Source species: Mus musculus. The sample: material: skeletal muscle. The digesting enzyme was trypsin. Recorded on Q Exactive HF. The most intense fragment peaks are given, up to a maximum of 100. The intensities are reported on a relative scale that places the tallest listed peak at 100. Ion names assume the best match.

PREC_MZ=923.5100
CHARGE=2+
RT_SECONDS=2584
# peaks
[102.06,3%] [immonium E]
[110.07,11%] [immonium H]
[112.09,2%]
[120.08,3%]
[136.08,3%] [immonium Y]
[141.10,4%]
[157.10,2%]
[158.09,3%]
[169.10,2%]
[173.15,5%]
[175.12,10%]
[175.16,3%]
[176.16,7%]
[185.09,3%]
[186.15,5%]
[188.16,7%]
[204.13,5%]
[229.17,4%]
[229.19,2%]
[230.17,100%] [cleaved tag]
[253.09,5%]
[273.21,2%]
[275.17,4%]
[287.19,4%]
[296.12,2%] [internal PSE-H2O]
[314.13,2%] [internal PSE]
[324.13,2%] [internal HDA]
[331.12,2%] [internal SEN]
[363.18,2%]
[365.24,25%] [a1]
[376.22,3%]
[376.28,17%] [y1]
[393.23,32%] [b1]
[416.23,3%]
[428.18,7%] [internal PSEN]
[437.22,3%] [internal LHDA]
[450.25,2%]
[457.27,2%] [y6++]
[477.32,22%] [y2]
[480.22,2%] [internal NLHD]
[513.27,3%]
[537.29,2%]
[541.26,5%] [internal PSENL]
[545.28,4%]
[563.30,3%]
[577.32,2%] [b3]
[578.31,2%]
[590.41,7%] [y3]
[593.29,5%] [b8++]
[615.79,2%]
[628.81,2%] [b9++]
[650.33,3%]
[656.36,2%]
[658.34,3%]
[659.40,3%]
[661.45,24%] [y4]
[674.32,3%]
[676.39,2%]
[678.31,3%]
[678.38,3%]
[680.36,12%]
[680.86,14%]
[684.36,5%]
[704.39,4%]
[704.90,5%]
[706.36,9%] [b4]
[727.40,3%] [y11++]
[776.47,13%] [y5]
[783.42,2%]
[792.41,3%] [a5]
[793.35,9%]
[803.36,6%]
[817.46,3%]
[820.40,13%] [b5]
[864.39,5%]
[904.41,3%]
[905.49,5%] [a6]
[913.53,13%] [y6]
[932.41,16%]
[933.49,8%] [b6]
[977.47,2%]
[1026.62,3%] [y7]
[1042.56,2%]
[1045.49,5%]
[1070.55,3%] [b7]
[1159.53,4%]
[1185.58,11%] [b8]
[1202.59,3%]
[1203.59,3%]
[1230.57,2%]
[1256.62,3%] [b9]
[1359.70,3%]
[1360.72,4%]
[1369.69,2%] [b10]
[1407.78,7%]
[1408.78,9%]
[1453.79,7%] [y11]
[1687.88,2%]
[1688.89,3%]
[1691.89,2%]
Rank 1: [+229.1629]-YPSENLHDAITK[+229.1629]
How sure: very high, 99%
Molecular formula: C77[13C]8H134N18[15N]2O25
Monoisotopic mass: 1845.0038 Da
Matched intensity: 59%
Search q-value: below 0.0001
Source protein: von Willebrand factor A domain-containing protein 8 (Vwa8, Q8CC88)